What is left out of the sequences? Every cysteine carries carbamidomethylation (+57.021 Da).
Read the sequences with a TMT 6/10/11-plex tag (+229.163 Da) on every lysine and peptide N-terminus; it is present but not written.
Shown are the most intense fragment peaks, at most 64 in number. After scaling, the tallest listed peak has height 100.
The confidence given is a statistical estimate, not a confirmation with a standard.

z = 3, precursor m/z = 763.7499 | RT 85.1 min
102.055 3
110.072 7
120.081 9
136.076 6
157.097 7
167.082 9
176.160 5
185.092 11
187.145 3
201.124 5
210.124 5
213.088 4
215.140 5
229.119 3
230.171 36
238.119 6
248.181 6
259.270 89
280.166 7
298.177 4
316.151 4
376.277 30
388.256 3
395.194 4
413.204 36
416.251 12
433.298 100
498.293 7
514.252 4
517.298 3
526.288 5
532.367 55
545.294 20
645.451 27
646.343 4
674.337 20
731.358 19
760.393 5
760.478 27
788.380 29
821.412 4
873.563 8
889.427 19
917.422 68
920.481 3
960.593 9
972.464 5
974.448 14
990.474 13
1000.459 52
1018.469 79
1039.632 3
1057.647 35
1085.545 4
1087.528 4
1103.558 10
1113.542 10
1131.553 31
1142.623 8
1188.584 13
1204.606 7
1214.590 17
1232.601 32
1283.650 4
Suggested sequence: WEEGGETLTPSLDLVGK
Estimated confidence: 0.99
Chemical formula: C97[13C]8H167N21[15N]2O33; Precursor mass error: -1.2 ppm; Explained intensity: 80%; Bonds covered: 16 of 16; Source protein: Alkyl hydroperoxide reductase C (ahpC, P80239); Location: 170-186; Organism: Bacillus subtilis; Measured neutral mass: 2288.228 Da; Residues the ladder does not order: none
Fragment matches: 102.055: E immonium; 157.097: VG internal; 167.082: PS-H2O internal; 185.092: PS internal; 187.145: TL-CO internal; 201.124: SL internal; 215.140: TL internal; 229.119: LD internal; 230.171: cleaved tag; 280.166: PSL-H2O internal; 298.177: PSL internal; 316.151: SLD internal; 376.277: y1; 388.256: a1; 413.204: PSLD internal; 416.251: b1; 433.298: y2; 517.298: a2; 526.288: PSLDL internal; 532.367: y3; 545.294: b2; 645.451: y4; 646.343: a3; 674.337: b3; 731.358: b4; 760.478: y5; 788.380: b5; 873.563: y6; 889.427: a6; 917.422: b6; 960.593: y7; 990.474: a7; 1000.459: b7-H2O; 1018.469: b7; 1039.632: y8-H2O; 1057.647: y8; 1103.558: a8; 1113.542: b8-H2O; 1131.553: b8; 1204.606: a9; 1214.590: b9-H2O; 1232.601: b9

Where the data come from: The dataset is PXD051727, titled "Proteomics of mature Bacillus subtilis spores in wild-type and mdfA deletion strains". Sample from Bacillus subtilis PY79. Sample details: strain: PY79; material: mature spores; extract: high pH reversed-phase peptide fraction; fraction: 4. The digesting enzyme was trypsin. Spectra were acquired on Orbitrap Fusion.